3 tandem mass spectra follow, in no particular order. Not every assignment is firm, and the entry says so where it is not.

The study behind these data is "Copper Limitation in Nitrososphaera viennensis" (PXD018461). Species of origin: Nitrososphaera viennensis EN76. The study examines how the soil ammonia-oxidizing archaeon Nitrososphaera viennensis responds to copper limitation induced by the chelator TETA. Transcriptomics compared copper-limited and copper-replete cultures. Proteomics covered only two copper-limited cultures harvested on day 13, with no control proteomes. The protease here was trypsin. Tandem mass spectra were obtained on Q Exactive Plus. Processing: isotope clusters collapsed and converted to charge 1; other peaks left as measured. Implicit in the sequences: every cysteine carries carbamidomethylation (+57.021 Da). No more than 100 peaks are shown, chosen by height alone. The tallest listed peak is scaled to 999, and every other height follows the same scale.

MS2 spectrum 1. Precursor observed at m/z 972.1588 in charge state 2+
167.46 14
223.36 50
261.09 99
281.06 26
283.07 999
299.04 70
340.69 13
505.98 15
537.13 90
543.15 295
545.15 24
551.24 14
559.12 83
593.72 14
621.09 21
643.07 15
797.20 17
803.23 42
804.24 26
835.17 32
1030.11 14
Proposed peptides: not identified

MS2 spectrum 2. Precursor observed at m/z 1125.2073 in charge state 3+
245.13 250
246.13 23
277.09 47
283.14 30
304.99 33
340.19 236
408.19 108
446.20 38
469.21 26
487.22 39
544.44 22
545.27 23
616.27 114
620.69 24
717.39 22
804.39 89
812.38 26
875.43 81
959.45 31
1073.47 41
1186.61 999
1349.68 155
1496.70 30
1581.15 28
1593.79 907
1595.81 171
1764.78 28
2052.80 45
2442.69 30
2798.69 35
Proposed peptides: unassigned

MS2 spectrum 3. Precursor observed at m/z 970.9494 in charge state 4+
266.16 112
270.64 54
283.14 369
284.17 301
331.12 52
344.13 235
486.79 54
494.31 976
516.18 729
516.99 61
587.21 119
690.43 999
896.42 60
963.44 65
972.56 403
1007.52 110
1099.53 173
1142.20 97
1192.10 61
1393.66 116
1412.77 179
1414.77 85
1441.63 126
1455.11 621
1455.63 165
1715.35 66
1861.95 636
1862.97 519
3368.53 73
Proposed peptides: no reliable match